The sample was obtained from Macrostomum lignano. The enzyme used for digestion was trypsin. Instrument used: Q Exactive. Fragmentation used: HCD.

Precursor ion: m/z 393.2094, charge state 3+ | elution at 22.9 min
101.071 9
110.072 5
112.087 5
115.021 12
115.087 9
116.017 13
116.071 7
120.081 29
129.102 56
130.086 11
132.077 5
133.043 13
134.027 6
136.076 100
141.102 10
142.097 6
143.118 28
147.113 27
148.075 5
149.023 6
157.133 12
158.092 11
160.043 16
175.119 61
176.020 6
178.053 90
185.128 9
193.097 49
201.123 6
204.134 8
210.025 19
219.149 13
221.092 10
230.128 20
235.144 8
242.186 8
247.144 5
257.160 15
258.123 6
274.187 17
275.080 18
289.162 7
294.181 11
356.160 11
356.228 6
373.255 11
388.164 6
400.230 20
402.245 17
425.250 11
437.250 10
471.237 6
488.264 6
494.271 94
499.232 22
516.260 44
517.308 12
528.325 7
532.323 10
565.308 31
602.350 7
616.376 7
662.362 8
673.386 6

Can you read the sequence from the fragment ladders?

The uncharged mass of the precursor at m/z 393.2094 (3+) is 1176.606 Da.

With water plus a proton (19.018) as the starting point, the y ladder from the C-terminus reads:
y1 175.119: +156.101 = R
y2 274.187: +99.068 = V
y3 437.250: +163.063 = Y
y4 494.271: +57.021 = G
y5 565.308: +71.037 = A
y6 662.362: +97.054 = P
Subtracting the last y ion from MH+: 515.25 = a gap that this step does not resolve

b ions in order from the N-terminus, measured from a proton (1.007):
b2 242.186: +241.179 = a gap consistent with K + L/I
b3 356.228: +114.042 = N
b4 516.260: +160.032 = C(+57.02)

Sequence with mass gaps: (241.179 Da)NC(cam)PAGYVR.

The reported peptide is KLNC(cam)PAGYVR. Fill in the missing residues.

KL accounts for the 241.179 gap (calc. 241.179).
Its calculated mass is 1176.607 Da, and the precursor gives 1176.606.

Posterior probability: 99%
Matched peaks: 112.087 R-NH3 immonium; 133.043 C(cam) immonium; 136.076 Y immonium; 158.092 y1-NH3; 175.119 y1; 242.186 b2; 257.160 y2-NH3; 274.187 y2; 356.228 b3; 388.164 LNC(cam) internal; 437.250 y3; 488.264 a4; 494.271 y4; 499.232 b4-NH3; 516.260 b4; 565.308 y5; 662.362 y6